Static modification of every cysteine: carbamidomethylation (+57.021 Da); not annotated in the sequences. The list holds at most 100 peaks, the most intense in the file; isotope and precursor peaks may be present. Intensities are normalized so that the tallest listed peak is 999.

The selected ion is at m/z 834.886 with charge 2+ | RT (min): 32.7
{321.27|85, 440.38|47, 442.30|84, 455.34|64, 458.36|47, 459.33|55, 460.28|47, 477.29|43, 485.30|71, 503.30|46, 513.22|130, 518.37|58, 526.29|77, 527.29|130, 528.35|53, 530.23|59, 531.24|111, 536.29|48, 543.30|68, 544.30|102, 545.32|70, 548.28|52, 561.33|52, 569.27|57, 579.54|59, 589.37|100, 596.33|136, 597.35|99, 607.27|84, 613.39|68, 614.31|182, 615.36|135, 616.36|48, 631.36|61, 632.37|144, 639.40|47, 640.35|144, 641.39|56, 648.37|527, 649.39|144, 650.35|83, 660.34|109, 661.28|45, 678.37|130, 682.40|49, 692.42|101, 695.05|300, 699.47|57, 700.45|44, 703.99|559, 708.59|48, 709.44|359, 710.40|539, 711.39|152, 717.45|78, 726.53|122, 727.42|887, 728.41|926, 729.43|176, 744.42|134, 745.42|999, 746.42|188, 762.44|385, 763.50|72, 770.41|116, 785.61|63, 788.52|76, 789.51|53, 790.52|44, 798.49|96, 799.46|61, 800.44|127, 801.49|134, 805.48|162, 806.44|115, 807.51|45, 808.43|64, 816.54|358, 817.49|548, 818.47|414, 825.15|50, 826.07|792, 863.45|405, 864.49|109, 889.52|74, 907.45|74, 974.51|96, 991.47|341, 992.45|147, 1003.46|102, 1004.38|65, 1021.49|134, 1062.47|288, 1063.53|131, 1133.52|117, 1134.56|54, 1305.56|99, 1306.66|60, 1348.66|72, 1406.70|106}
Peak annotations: 321.27 (y3) | 518.37 (b5-H2O) | 536.29 (b5) | 589.37 (b6-H2O) | 607.27 (b6) | 631.36 (y6-NH3) | 648.37 (y6) | 649.39 (y6 isotope) | 660.34 (b7-H2O) | 678.37 (b7) | 703.99 (y14 2+) | 744.42 (y7-H2O) | 745.42 (y7-NH3) | 746.42 (y7-NH3 isotope) | 762.44 (y7) | 763.50 (y7 isotope) | 788.52 (b8-H2O) | 806.44 (b8) | 807.51 (b8 isotope) | 826.07 (precursor-H2O 2+) | 863.45 (y8) | 864.49 (y8 isotope) | 889.52 (b9-H2O) | 907.45 (b9) | 974.51 (y9-NH3) | 991.47 (y9) | 992.45 (y9 isotope) | 1003.46 (b10-H2O) | 1021.49 (b10) | 1062.47 (y10) | 1063.53 (y10 isotope) | 1133.52 (y11) | 1134.56 (y11 isotope) | 1305.56 (y13) | 1306.66 (y13 isotope) | 1348.66 (b13) | 1406.70 (y14)
Rank 1: VYTGDAAQTNPTESSK
Probability: 0.99
Other contenders: -
Formula: C69H109N19O29
Monoisotopic mass: 1667.7639 Da
Matched intensity: 44%
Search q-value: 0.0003
Stretches of unproven order: V1-Y2, G4-D5, P11-E13, S14-K16

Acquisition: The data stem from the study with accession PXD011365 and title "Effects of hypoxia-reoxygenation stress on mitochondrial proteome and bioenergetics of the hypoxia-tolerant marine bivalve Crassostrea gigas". Taxonomy: Magallana gigas. Sample conditions: material: gill mitochondria; extract: phosphoprotein-enriched mitochondrial proteins. For digestion, trypsin was used. Fragmentation was carried out by CID. MS2 resolution: low (0.5 m/z tolerance).